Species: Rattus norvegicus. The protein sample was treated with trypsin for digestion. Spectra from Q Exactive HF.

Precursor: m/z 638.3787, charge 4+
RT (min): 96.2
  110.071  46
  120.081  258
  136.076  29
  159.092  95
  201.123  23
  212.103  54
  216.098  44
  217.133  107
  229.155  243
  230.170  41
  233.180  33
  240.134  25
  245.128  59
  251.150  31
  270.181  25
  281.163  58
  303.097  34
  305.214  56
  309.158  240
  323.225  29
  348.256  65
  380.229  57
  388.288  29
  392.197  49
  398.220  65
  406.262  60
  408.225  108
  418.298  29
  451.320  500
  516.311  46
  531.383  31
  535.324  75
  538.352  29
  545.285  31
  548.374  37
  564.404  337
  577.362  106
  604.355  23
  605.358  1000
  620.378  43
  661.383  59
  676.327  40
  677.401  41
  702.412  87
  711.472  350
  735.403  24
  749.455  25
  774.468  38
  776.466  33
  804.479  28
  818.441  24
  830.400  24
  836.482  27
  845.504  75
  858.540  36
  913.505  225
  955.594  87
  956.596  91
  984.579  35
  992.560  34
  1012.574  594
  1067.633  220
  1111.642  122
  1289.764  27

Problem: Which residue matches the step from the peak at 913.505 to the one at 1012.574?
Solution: The separation is 99.069, consistent with valine (V) at residue mass 99.068.

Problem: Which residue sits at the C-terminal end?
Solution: Lysine [K].

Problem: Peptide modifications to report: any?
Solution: Yes. Modification entry: a TMTpro tag on the N-terminus and a TMTpro tag on K18.

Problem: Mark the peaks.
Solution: 451.320 y1 +K[TMTpro], 564.404 y2 +I, 711.472 y3 +F, 858.540 y4 +F, 955.594 y5 +P, 535.324 y6(2+) +N, 406.262 b1 +[TMTpro]-T, 605.358 b3 +QA, 702.412 b4 +P, 913.505 b6 +PN, 1012.574 b7 +V, 1111.642 b8 +V, 516.311 b2-18, 577.362 a3, 984.579 a7, 201.123 int(VT), 212.103 int(PN), 216.098 int(TN), 217.133 int(PF-28), 245.128 int(PF), 270.181 int(VLG), 309.158 int(PPN), 392.197 int(PFF), 408.225 int(FFI), 620.378 int(PPNVVL), 120.081 imm(F), 305.214 whole tag, 956.596 y5 iso1

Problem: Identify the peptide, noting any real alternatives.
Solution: [TMTpro]-TQAPPNVVLGVTNPFFIK[TMTpro] (firm)

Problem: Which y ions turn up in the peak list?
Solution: y1, y2, y3, y4, y5 and y6.

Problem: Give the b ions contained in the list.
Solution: b1, b3, b4, b6, b7 and b8.

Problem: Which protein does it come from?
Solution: DENN domain containing 6B (Dennd6b, D3ZAE3), residues 323 to 340.